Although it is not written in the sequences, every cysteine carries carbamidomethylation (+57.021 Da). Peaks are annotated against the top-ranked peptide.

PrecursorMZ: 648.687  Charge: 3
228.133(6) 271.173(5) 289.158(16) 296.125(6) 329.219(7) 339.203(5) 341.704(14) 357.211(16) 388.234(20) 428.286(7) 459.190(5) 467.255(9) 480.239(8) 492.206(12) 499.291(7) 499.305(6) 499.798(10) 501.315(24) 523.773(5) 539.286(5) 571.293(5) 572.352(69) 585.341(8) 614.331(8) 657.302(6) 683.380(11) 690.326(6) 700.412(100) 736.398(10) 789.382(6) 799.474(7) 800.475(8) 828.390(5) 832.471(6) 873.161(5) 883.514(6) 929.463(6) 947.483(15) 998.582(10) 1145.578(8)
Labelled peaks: y(2) = 289.158, y(3) = 388.234, y(4) = 501.315, y(5) = 572.352, y(6) = 700.412, y(7) = 799.474, y(9)(2+) = 499.291, b(4) = 357.211, b(8) = 832.471, b(9) = 947.483, b(11) = 1145.578, y(6)-17 = 683.380, y(8)-17 = 883.514, b(4)-18 = 339.203, b(9)-18 = 929.463, a(4) = 329.219, VQ internal = 228.133, QTFD internal = 492.206
Candidate sequences:
1) VSLGVQTFDPTVQALVNR - 0.99
Theoretical neutral mass: 1943.0476 Da; Explained intensity: 69%; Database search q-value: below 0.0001; Source protein: Coproporphyrinogen-III oxidase (hemN, A0A0H3C9G8); Position in protein: 167-184

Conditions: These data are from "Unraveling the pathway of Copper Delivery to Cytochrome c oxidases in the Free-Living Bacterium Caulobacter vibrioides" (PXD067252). Sample: Caulobacter vibrioides NA1000. Recorded for this sample: strain: NA1000; material: whole cells. Digestion enzyme: trypsin. Acquisition was done on timsTOF Pro.